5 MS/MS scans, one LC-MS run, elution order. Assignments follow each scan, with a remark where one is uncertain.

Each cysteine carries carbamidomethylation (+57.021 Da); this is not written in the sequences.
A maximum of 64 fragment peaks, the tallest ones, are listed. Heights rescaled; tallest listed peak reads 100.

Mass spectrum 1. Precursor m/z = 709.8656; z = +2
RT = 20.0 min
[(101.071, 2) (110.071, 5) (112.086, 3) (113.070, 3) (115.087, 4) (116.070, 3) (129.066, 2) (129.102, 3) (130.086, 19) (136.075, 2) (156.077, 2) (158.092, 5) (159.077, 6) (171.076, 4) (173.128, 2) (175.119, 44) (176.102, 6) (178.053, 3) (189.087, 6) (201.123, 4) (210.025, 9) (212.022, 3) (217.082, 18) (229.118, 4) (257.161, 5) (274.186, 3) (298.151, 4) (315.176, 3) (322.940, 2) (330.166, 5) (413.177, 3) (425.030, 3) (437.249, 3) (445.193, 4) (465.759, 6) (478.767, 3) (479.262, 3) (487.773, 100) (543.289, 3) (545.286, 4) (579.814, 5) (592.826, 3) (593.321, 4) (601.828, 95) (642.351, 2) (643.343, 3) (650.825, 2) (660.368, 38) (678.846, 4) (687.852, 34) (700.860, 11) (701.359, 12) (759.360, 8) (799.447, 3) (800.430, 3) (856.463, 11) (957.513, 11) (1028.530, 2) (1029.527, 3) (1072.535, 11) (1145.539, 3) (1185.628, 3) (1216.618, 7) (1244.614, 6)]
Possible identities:
1) TDLDTGRPSTTVR - 0.99
Formula: C57H99N19O23 | Explained intensity: 76% | Precursor neutral mass: 1417.717 Da
Identified fragments:
m/z 112.086: R-NH3 immonium
m/z 158.092: y1-NH3
m/z 159.077: int TG
m/z 173.128: int TV-CO
m/z 175.119: y1
m/z 189.087: a2
m/z 201.123: int TV
m/z 217.082: b2
m/z 229.118: int DL
m/z 257.161: y2-NH3
m/z 274.186: y2
m/z 315.176: int TGR
m/z 330.166: b3
m/z 437.249: y8(2+)
m/z 445.193: b4
m/z 478.767: y9-H2O(2+)
m/z 479.262: y9-NH3(2+)
m/z 487.773: y9(2+)
m/z 545.286: y10(2+)
m/z 592.826: y11-H2O(2+)
m/z 593.321: y11-NH3(2+)
m/z 601.828: y11(2+)
m/z 642.351: y6-H2O
m/z 643.343: y6-NH3
m/z 650.825: y12-NH3(2+)
m/z 660.368: y6
m/z 700.860: precursor-H2O(2+)
m/z 701.359: precursor-NH3(2+)
m/z 759.360: b7
m/z 799.447: y7-NH3
m/z 856.463: y8-NH3
m/z 957.513: y9-NH3
m/z 1072.535: y10-NH3
m/z 1145.539: b11
m/z 1185.628: y11-NH3
m/z 1216.618: a12
m/z 1244.614: b12

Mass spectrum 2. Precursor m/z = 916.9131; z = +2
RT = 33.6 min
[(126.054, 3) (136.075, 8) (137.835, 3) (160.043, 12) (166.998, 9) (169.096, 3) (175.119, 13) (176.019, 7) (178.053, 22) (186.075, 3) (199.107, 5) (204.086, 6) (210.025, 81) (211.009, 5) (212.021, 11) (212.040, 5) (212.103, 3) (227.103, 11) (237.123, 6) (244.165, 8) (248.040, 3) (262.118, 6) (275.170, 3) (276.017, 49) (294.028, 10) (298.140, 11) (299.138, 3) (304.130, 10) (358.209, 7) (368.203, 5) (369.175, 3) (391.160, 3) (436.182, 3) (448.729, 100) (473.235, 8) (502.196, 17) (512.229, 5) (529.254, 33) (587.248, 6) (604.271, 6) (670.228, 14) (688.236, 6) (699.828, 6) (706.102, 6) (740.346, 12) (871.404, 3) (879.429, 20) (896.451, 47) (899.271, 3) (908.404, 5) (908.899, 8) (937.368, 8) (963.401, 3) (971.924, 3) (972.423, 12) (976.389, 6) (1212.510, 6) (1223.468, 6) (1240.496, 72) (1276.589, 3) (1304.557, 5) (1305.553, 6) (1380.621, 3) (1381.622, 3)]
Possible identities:
1) SSFNPAMSDPNRPPCR - 0.90
Formula: C75H117N25O25S2 | Explained intensity: 26% | Precursor neutral mass: 1831.812 Da
Identified fragments:
m/z 175.119: y1
m/z 304.130: b3-H2O
m/z 368.203: int PNR
m/z 436.182: b4
m/z 502.196: int PAMSD
m/z 512.229: y4-NH3
m/z 529.254: y4
m/z 587.248: b6-NH3
m/z 604.271: b6
m/z 879.429: y7-NH3
m/z 896.451: y7
m/z 908.404: precursor-NH3(2+)
m/z 908.899: precursor-NH3(2+) 13C
m/z 937.368: b9
m/z 1304.557: b12
m/z 1305.553: b12 13C
m/z 1380.621: y12-NH3
m/z 1381.622: y12-NH3 13C

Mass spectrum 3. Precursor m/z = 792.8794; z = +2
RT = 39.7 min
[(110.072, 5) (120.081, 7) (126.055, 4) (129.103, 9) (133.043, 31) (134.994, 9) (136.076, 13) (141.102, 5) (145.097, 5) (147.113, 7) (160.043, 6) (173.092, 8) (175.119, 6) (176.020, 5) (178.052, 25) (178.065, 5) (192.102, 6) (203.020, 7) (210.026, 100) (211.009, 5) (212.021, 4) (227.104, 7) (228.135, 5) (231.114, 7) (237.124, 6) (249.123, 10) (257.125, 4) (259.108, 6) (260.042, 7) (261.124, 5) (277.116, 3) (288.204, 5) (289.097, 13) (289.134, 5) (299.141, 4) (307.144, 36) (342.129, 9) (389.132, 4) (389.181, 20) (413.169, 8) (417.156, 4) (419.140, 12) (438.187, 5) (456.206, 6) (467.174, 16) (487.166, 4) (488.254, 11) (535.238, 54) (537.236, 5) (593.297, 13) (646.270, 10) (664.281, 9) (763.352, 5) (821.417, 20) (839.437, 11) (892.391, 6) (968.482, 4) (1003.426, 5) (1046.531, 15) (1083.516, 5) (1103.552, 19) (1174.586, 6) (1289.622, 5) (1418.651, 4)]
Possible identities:
1) TATDLDEPDTLHTR - 0.60
Precursor neutral mass: 1583.744 Da
Identified fragments:
m/z 110.072: H immonium
m/z 145.097: a2
m/z 173.092: b2
m/z 175.119: y1
m/z 839.437: y7
m/z 968.482: y8
m/z 1083.516: y9

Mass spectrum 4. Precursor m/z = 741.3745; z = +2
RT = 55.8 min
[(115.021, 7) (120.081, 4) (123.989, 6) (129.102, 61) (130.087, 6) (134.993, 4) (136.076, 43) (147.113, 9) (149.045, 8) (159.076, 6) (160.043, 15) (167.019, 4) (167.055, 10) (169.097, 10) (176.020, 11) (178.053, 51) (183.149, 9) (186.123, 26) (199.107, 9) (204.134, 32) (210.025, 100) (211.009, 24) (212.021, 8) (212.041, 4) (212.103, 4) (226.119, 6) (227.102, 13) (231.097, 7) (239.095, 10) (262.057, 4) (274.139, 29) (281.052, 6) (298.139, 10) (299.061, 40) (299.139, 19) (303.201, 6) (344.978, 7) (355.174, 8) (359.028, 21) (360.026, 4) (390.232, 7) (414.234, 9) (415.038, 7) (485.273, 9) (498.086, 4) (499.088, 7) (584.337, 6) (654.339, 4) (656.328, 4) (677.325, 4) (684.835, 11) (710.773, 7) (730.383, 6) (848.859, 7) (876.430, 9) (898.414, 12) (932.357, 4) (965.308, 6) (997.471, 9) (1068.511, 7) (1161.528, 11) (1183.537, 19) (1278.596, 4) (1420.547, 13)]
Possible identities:
1) LGKDAVEDLESVGK and a sodium ion in place of a proton (+21.982 Da), position not fixed by the fragments - 0.90
Precursor neutral mass: 1480.734 Da
Identified fragments:
m/z 129.102: y1-H2O
m/z 130.087: y1-NH3
m/z 147.113: y1
m/z 186.123: y2-H2O
m/z 204.134: y2
m/z 303.201: y3
m/z 390.232: y4
m/z 414.234: b4
m/z 485.273: b5
m/z 584.337: b6
m/z 654.339: y6
m/z 656.328: y12(2+)
m/z 684.835: y13(2+)
m/z 898.414: y8
m/z 997.471: y9
m/z 1068.511: y10
m/z 1161.528: b11-H2O
m/z 1183.537: y11
m/z 1278.596: b12

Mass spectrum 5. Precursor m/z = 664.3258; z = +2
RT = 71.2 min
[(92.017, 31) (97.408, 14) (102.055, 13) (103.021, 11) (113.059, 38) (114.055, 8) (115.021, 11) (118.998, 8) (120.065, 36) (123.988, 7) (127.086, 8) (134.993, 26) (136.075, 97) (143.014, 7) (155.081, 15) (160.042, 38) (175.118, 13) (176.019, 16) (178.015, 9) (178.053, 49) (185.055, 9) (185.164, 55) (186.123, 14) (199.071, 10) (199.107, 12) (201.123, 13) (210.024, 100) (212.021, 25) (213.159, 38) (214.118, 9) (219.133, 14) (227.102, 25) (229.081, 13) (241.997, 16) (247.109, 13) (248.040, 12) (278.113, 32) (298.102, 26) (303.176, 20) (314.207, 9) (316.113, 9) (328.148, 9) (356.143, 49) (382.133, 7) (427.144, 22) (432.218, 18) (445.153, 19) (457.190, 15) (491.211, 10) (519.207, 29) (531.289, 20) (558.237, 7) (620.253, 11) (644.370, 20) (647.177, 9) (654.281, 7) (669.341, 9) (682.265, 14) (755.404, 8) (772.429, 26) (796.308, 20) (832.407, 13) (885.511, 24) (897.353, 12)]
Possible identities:
1) IVTPEEYYNVT - 0.85
Formula: C61H90N12O21 | Explained intensity: 33% | Precursor neutral mass: 1326.637 Da
Identified fragments:
m/z 102.055: y1-H2O
m/z 120.065: y1
m/z 136.075: Y immonium
m/z 185.164: a2
m/z 201.123: y2-H2O
m/z 213.159: b2
m/z 219.133: y2
m/z 314.207: b3
m/z 328.148: int TPE
m/z 356.143: int PEE
m/z 457.190: int TPEE
m/z 519.207: int PEEY
m/z 669.341: b6
m/z 682.265: int PEEYY
m/z 796.308: int PEEYYN
m/z 832.407: b7

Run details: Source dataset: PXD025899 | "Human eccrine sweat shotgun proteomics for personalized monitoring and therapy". The sample was prepared from Homo sapiens. Experimental condition: run type: pooled QC. Proteins were digested with trypsin. The measurements used Q Exactive Plus as the mass spectrometer and HCD for fragmentation.